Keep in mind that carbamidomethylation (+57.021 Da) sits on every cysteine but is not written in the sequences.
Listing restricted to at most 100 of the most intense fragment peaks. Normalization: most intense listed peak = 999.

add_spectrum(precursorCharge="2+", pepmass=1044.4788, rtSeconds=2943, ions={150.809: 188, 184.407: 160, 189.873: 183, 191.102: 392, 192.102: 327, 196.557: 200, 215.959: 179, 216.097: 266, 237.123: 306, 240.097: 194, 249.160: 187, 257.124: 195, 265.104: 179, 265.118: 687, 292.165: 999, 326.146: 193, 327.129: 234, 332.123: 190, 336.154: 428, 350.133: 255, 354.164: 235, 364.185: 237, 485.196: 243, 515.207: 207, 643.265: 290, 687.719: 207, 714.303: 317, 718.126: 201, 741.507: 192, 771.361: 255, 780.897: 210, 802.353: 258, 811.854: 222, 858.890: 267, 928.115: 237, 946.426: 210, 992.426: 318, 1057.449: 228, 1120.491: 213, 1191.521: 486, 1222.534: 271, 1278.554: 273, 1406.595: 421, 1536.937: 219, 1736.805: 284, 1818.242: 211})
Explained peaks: [(191.102, "y2"), (354.164, "y3"), (350.133, "b3"), (992.426, "b10"), (1120.491, "b11"), (1191.521, "b12"), (1278.554, "b13"), (336.154, "y3-H2O"), (332.123, "b3-H2O"), (802.353, "b16-H2O^2"), (858.890, "b17-H2O^2"), (216.097, "internal GSA"), (364.185, "internal SLY"), (515.207, "internal PSGSAD")]
Proposed sequence: GEYKPSGSADQASQQSLYTA
Confidence: 0.90
Calculated monoisotopic mass: 2086.9443 Da
Share of listed intensity explained: 32%
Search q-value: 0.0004
From protein: Fructose-bisphosphate aldolase B (aldob, P53447)
Protein's organism: Sparus aurata
Precursor neutral mass: 2086.943 Da
Termini: one end was not made by the enzyme
Stretches of unproven order: G1-Y3, K4-D10, Q14-L17, T19-A20

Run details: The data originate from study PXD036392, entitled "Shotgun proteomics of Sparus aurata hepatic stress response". Taxon: Sparus aurata. Enzyme: trypsin. Note that the instrument was Q Exactive.